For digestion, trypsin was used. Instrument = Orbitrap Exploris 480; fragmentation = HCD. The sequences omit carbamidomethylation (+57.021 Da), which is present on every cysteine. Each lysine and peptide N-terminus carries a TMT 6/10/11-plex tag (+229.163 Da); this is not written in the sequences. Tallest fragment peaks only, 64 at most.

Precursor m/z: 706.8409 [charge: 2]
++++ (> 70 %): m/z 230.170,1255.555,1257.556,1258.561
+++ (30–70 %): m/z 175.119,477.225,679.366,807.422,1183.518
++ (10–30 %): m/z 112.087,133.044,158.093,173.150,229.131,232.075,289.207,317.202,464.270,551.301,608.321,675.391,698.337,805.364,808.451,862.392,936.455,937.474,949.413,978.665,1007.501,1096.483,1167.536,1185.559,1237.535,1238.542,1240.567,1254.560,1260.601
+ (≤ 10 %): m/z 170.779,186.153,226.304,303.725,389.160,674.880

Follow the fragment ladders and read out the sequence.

Precursor neutral mass is 1411.667 Da (m/z 706.8409, charge state 2+).

y series, read from the C-terminus, starting from water plus a proton (19.018):
y1 175.119: +156.101 = R
y? 477.225: +302.106 = an open gap
y? 805.364: +328.139 = an open gap
y? 862.392: +57.028 = G
y? 949.413: +87.021 = S
y? 1096.483: +147.070 = F
Step from the final y ion to the whole peptide (MH+): 316.19 = S with the terminal +229.16

b series, read from the N-terminus, beginning at a proton (1.007):
b1 317.202: +316.195 = S with the terminal +229.16
b2 464.270: +147.068 = F
b3 551.301: +87.031 = S
b4 608.321: +57.020 = G
b5 679.366: +71.045 = A
b6 807.422: +128.056 = Q
b7 936.455: +129.033 = E
b8 1007.501: +71.046 = A
b9 1167.536: +160.035 = C(+57.02)
Final b -> MH+ less water: 227.13 = possibly A + R, or L/I + N, or Q + V (order not shown)

b 1167.536 plus y 175.119 differs from the neutral mass plus two protons by 71.03 = A

This spectrum was matched to SFSGAQEACAR, which has a computed mass of 1411.672 Da.

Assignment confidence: confident, 99%
Ion assignments:
imm R-NH3	112.087
imm C(cam)	133.044
y1-NH3	158.093
y1	175.119
y2-NH3	229.131
tag ion	230.170
int(AC)	232.075
a1	289.207
b1	317.202
y3-NH3	389.160
b2	464.270
y4	477.225
b3	551.301
b4	608.321
b5	679.366
p-NH3(2+)	698.337
y7	805.364
b6	807.422
y8	862.392
b7	936.455
y9	949.413
b8	1007.501
y10	1096.483
b9	1167.536